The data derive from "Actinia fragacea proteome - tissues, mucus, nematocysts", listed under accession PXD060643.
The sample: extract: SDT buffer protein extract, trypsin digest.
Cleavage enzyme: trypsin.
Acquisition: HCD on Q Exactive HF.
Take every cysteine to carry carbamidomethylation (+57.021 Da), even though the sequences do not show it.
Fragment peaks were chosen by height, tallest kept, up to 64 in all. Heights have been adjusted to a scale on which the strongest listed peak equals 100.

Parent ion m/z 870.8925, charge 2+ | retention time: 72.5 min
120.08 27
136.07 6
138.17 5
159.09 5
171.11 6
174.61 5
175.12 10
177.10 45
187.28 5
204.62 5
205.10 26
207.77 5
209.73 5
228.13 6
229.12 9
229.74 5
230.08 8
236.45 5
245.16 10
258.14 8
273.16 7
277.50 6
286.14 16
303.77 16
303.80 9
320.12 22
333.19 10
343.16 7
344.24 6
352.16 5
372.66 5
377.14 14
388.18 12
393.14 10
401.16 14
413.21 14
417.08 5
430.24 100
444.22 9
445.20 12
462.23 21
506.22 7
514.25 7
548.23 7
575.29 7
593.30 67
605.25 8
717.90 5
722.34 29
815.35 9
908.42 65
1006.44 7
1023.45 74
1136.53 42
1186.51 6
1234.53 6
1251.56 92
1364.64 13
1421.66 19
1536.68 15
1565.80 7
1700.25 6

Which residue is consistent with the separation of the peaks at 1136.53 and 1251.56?
A residue mass of 115.03, that of aspartate (D), matches the observed gap of 115.03.

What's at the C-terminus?
Arginine, R.

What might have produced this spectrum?
GFDGLDLDWEYPGTR - firm, 99%

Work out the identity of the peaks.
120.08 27 immonium F
136.07 6 immonium Y
138.17 5 ?
159.09 5 immonium W
171.11 6 int(GL)
174.61 5 ?
175.12 10 y1+
177.10 45 a2+
187.28 5 ?
204.62 5 ?
205.10 26 b2+
207.77 5 ?
209.73 5 ?
228.13 6 ?
229.12 9 int(LD)
229.74 5 ?
230.08 8 ?
236.45 5 ?
245.16 10 ?
258.14 8 ?
273.16 7 ?
277.50 6 ?
286.14 16 int(DGL)
303.77 16 ?
303.80 9 ?
320.12 22 b3+
333.19 10 y3+
343.16 7 ?
344.24 6 ?
352.16 5 ?
372.66 5 ?
377.14 14 b4+
388.18 12 ?
393.14 10 ?
401.16 14 int(DGLD)
413.21 14 y4-NH3+
417.08 5 ?
430.24 100 y4+
444.22 9 ?
445.20 12 ?
462.23 21 ?
506.22 7 ?
514.25 7 ?
548.23 7 ?
575.29 7 y5-H2O+
593.30 67 y5+
605.25 8 b6+
717.90 5 ?
722.34 29 y6+
815.35 9 b8-H2O+
908.42 65 y7+
1006.44 7 ?
1023.45 74 y8+
1136.53 42 y9+
1186.51 6 ?
1234.53 6 y10-NH3+
1251.56 92 y10+
1364.64 13 y11+
1421.66 19 y12+
1536.68 15 y13+
1565.80 7 ?
1700.25 6 ?

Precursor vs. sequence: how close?
Calculated m/z: 870.8968; error: -5.0 ppm.

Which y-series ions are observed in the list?
y1, y3, y4, y5, y6, y7, y8, y9, y10, y11, y12 and y13.

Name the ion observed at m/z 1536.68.
m/z 1536.68 = y13+; the last 13 residues (DGLDLDWEYPGTR), charge 1+.